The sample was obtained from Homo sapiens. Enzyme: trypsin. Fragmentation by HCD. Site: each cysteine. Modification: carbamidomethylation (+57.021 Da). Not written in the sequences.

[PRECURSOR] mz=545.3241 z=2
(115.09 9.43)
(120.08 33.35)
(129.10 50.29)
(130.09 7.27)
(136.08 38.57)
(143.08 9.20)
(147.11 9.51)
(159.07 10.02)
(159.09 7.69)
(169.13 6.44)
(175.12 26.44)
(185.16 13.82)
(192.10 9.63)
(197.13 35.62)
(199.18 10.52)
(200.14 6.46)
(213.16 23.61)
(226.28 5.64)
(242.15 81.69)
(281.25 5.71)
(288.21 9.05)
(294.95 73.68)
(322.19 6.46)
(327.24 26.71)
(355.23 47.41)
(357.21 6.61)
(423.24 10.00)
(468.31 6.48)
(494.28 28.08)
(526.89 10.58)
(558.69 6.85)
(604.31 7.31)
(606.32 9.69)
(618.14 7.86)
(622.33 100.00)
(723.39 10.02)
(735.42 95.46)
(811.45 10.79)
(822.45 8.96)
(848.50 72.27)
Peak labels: [(175.12, "y1 +R"), (322.19, "y2 +F"), (423.24, "y3 +T"), (494.28, "y4 +A"), (622.33, "y5 +Q"), (735.42, "y6 +I"), (848.50, "y7 +L"), (143.08, "b2 +AA"), (242.15, "b3 +V"), (355.23, "b4 +L"), (468.31, "b5 +I"), (604.31, "y5-H2O"), (115.09, "a2"), (327.24, "a4"), (185.16, "internal VL-CO"), (213.16, "internal VL"), (120.08, "imm F")]
Suggested sequence: AAVLIQATFR, confident, 99%
PTMs: none
Chemical formula: C50H84N14O13
Theoretical neutral mass: 1088.6342 Da
Matched intensity: 63%
Backbone bonds with an ion: 8 of 9
Protein match: Abnormal spindle-like microcephaly-associated protein (ASPM, Q8IZT6)
Position in protein: 2483-2492
Measured neutral mass: 1088.634 Da